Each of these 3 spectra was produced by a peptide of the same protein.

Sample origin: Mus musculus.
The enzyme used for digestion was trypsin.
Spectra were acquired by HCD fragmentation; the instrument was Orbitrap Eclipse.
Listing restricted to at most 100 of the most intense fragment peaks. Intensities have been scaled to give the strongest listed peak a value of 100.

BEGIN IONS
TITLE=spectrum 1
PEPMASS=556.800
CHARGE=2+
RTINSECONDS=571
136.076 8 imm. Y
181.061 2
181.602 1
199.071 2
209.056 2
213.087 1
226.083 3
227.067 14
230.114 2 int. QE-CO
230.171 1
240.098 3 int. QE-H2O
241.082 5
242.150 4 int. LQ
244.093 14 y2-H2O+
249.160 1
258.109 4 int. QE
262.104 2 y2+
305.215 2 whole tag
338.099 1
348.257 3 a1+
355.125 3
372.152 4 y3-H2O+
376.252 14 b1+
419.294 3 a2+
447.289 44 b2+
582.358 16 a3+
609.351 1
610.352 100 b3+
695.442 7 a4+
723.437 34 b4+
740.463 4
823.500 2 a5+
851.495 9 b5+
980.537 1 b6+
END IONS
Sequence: [TMTpro]-AAYLQEN, confident, 99%

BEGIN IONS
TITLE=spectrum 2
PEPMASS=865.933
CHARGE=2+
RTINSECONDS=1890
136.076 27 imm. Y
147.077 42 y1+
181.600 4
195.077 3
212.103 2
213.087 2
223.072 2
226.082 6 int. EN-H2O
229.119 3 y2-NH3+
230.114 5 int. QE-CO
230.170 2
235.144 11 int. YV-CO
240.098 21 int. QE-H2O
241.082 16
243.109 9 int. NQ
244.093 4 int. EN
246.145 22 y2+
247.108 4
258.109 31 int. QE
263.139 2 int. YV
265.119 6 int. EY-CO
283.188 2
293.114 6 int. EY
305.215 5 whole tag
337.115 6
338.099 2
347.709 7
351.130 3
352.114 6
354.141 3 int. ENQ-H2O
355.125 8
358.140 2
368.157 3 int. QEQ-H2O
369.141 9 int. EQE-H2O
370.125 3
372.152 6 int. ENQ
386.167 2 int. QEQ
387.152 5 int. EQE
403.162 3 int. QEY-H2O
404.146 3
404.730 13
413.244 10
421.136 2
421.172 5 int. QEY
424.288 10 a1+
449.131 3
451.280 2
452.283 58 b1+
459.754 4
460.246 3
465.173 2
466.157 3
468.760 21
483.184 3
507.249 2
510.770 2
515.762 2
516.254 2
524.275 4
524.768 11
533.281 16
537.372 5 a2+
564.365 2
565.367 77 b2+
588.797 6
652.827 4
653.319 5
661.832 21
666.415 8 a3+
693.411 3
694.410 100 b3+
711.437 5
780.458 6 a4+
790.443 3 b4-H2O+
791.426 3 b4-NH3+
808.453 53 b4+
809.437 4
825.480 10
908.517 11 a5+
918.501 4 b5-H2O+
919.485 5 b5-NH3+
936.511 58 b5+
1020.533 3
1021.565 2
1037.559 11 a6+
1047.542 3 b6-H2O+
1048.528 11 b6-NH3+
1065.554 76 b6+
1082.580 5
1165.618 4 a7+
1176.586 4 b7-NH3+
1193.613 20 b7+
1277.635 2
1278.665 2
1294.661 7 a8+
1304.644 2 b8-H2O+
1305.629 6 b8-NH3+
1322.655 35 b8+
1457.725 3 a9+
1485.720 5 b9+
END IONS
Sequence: [TMTpro]-FLENQEQEYVQ, confident, 99%

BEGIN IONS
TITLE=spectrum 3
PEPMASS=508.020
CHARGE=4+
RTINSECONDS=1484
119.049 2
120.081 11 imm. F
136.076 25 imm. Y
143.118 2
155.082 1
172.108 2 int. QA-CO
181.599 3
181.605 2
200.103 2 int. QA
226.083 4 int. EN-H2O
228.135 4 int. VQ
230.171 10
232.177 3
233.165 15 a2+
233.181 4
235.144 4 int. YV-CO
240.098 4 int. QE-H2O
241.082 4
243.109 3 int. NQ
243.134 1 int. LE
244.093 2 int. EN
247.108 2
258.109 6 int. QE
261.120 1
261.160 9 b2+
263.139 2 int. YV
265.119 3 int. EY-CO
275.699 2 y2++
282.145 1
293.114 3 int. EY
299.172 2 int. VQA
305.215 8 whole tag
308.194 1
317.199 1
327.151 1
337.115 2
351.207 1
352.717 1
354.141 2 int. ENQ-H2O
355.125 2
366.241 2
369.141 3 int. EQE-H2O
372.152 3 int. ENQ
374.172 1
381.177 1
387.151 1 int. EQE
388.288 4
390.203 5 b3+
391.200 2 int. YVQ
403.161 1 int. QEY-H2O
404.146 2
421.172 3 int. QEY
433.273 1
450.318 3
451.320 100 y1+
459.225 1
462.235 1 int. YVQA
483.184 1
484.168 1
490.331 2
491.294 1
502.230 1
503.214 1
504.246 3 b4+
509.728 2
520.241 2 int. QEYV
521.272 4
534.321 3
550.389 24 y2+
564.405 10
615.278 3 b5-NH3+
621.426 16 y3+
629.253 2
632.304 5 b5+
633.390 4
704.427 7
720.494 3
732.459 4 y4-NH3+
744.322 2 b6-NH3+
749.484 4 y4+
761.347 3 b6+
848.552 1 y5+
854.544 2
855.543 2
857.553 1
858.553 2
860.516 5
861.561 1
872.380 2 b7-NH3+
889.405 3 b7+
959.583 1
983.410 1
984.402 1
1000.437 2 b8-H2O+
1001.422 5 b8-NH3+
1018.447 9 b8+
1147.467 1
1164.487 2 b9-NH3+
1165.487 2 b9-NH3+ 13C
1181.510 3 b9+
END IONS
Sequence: FLENQEQEYVQAVK[TMTpro], confident, 99%

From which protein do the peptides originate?
Annexin A1 (Anxa1, P10107).

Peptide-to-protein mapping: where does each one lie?
FLENQEQEYVQ (13-23), FLENQEQEYVQAVK (13-26), AAYLQEN (82-88).

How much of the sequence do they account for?
21 of its 346 residues (6%).